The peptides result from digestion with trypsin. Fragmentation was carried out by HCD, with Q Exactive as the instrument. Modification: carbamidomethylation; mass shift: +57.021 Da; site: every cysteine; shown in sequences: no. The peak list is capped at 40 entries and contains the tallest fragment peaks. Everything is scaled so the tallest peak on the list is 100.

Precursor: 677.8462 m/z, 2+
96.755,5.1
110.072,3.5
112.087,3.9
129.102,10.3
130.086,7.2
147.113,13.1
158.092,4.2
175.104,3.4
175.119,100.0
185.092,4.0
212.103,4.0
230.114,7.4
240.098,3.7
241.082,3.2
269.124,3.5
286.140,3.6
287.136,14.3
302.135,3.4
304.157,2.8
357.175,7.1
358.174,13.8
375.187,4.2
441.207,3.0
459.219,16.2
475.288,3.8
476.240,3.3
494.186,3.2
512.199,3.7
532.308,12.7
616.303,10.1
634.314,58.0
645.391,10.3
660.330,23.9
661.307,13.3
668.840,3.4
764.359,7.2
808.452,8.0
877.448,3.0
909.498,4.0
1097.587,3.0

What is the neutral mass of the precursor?
1353.678 Da; that is (m/z − 1.00728) times 2.

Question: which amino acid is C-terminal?
It is lysine (K).

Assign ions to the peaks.
  129.10 y1-H2O
  130.09 y1-NH3
  147.11 y1
  230.11 a2
  240.10 b2-H2O
  241.08 b2-NH3
  532.31 y5
  645.39 y6
  668.84 precursor-H2O(2+)
  808.45 y7
  909.50 y8
  1097.59 y10

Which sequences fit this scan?
QESTTYIANTVK (very strong, 99%)

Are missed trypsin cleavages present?
Zero missed sites.